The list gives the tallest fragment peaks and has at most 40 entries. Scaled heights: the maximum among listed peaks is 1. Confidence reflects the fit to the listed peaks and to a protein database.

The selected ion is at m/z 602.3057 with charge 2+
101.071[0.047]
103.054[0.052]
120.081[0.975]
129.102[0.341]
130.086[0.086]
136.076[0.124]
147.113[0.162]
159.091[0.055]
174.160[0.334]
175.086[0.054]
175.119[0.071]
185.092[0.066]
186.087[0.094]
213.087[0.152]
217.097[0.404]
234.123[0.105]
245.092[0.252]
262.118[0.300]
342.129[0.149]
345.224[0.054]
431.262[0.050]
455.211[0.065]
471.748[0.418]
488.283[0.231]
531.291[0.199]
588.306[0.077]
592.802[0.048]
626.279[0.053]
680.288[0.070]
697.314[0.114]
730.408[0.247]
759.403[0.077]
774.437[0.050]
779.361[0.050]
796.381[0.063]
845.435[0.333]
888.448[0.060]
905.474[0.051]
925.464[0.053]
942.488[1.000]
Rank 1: FNPDELGNAVK, probability 99%
Formula: C53H82N14O18 | Monoisotopic mass: 1202.5932 Da | Share of listed intensity explained: 71% | Bond coverage: 6 of 10 | Protein match: Chemotaxis protein CheV (VC_2202, Q9KQ05) | Location: 293-303 | Protein's organism: Vibrio cholerae | Residues the ladder does not order: F1-N2, E5-L6, N8-V10
Explained peaks: 942.488 y9, 120.081 imm(F), 471.748 y9^2+, 129.102 y1-H2O, 845.435 y8, 262.118 b2, 245.092 b2-NH3, 730.408 y7, 488.283 y5, 147.113 y1, 213.087 internal-PD, 342.129 internal-PDE, 234.123 a2, 186.087 internal-NA, 130.086 y1-NH3, 185.092 internal-PD-CO, 455.211 internal-PDEL, 925.464 y9-NH3, 626.279 internal-PDELGN, 431.262 y4

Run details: Derived from Vibrio cholerae O1 biovar El Tor str. N16961. Sample conditions: material: cell lysate immunoprecipitate; genotype: wild type with SPA-tagged vcdP over-expression plasmid; treatment: anti-FLAG pull-down; medium: LB; time: mid-log phase. Digested with trypsin. Setup: Q Exactive Plus, HCD.